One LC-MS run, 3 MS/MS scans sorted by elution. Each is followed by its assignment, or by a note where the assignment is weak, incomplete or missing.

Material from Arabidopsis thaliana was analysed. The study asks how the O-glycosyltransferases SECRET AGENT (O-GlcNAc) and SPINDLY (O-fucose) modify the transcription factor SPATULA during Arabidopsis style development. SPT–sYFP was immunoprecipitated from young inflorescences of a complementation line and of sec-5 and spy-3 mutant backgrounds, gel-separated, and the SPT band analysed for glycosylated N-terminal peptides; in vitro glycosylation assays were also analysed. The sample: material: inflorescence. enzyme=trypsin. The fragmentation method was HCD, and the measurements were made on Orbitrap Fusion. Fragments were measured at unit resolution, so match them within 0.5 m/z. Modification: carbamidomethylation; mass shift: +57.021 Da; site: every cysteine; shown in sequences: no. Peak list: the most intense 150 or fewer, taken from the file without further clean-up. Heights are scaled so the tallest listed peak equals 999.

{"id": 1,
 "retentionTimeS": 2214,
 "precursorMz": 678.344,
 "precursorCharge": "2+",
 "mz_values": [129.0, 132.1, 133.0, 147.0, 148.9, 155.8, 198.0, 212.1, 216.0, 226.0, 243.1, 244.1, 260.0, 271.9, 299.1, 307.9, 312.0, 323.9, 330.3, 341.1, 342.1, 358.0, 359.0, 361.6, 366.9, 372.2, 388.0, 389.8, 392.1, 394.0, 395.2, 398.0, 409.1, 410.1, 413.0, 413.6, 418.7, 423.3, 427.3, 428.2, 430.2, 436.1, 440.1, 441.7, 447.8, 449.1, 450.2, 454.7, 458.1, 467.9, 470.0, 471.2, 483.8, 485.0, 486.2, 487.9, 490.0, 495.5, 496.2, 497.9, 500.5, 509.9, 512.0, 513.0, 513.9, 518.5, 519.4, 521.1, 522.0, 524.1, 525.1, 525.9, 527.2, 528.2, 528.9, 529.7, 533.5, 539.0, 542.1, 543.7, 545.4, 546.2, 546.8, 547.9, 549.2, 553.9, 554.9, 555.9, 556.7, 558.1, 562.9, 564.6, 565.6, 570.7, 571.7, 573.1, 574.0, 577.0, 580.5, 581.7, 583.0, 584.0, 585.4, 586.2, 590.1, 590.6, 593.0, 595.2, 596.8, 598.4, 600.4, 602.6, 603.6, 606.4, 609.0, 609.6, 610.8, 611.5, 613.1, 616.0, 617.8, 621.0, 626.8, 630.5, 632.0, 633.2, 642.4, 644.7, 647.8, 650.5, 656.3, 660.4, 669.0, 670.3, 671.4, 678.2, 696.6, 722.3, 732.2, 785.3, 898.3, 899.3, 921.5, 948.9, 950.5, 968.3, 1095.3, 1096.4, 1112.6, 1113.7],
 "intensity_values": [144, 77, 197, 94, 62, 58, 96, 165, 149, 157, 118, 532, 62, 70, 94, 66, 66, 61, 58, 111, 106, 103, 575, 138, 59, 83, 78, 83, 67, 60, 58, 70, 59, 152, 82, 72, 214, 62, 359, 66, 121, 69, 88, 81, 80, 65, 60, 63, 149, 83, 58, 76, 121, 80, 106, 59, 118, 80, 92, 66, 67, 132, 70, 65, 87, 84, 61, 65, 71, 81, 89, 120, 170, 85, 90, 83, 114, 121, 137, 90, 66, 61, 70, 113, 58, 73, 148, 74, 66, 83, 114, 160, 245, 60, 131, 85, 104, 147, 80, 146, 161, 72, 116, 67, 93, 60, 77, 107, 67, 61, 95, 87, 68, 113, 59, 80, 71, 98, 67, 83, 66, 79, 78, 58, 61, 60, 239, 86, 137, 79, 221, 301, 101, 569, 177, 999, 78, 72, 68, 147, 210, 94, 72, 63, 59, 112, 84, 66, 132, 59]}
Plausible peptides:
- N[Deamidated]QDVLDPNSKPK | medium
- NQ[Deamidated]DVLDPNSKPK | very low
Too few site-determining ions to place the modification firmly.
Fragment assignments (best match): 359.0: b3, 670.3: y6, 244.1: y2, 898.3: y8, 671.4: y6 isotope, 226.0: b2-H2O, 458.1: b4, 216.0: a2, 785.3: y7, 129.0: y1-H2O, 1112.6: y10, 899.3: y8 isotope, 147.0: y1, 440.1: b4-H2O, 1095.3: b10-NH3, 372.2: y3, 1096.4: b10-NH3 isotope, 1113.7: y10 isotope

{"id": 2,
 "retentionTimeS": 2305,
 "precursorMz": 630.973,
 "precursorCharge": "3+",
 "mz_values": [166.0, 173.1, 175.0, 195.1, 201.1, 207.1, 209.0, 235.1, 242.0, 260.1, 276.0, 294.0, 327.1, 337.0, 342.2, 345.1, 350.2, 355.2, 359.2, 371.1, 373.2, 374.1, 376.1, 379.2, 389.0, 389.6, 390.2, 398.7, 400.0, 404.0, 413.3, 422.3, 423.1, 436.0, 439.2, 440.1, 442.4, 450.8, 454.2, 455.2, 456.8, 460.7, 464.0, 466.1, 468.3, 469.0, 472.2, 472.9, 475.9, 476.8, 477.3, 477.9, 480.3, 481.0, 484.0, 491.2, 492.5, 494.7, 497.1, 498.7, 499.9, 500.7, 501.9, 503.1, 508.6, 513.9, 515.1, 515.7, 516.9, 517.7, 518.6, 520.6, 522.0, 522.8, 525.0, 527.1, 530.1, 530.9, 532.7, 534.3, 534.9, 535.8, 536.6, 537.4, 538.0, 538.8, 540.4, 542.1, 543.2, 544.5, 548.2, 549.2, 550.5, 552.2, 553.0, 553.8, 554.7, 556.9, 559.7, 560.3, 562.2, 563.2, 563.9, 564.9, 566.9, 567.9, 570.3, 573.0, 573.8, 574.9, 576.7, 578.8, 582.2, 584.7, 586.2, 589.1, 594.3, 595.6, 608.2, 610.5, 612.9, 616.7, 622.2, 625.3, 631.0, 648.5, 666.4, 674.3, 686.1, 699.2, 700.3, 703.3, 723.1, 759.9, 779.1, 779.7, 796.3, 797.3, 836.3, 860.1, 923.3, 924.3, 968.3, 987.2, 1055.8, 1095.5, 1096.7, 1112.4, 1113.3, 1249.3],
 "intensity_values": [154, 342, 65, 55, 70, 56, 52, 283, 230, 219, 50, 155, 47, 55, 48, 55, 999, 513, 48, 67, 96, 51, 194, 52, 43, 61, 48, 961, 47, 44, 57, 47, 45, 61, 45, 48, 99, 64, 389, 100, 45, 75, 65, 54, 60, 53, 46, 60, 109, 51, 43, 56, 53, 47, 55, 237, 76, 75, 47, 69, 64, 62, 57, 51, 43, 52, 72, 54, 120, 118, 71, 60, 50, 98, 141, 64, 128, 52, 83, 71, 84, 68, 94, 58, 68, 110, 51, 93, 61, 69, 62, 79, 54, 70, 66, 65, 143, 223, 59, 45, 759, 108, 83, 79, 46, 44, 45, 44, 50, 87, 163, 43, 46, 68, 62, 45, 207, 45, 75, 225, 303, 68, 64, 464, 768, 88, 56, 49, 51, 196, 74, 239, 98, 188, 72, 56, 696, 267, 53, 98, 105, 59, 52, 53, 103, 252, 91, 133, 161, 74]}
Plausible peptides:
- TASLIGVHGSGDPHADNSR | high
Fragment assignments: 350.2: y6++, 398.7: y7++, 562.2: y5, 796.3: y7, 355.2: b4-H2O, 173.1: b2, 797.3: y7 isotope, 1095.5: b12, 703.3: y14++, 491.2: y4 or b11++, 242.0: b3-H2O, 556.9: y11++, 260.1: b3, 699.2: y6, 376.1: y3, 759.9: y15++, 1112.4: y11, 563.2: y5 isotope, 860.1: y17++, 373.2: b4, 700.3: y6 isotope, 175.0: y1, 836.3: b9, 968.3: y9

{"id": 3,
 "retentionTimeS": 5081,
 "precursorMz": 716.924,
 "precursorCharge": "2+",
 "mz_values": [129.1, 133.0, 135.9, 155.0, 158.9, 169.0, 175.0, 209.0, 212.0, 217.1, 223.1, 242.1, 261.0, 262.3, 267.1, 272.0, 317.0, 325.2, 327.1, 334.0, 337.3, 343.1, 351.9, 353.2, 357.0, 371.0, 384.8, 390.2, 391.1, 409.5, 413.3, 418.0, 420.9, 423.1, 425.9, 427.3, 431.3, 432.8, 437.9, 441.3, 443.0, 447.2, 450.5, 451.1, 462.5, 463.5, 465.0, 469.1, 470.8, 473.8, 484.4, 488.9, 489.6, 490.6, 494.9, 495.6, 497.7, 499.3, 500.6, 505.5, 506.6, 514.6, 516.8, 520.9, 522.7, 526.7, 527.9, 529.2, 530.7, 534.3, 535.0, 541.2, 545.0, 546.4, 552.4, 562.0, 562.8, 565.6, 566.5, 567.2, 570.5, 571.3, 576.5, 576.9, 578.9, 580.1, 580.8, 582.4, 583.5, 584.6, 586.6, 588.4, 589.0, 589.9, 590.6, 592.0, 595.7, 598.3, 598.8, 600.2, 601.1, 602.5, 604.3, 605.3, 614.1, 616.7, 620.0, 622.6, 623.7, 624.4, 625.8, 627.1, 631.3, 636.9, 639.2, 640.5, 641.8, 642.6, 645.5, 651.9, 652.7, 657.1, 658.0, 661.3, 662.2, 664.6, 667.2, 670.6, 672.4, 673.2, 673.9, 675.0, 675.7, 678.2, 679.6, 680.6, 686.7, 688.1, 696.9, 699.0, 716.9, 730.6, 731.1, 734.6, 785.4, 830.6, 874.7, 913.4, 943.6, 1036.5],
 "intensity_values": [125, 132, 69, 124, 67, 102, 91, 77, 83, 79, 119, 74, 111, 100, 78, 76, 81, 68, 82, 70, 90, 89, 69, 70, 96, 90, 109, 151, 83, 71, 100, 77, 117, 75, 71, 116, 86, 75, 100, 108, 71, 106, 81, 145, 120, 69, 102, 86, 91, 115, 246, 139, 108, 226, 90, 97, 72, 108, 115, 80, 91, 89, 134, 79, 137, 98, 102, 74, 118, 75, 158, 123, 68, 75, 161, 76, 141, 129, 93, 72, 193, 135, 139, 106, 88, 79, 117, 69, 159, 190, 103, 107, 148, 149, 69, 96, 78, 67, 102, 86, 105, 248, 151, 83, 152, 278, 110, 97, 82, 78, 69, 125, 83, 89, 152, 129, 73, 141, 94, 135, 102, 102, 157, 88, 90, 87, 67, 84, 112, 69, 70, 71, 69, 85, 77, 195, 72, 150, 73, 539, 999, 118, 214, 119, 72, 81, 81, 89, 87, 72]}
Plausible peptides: not identified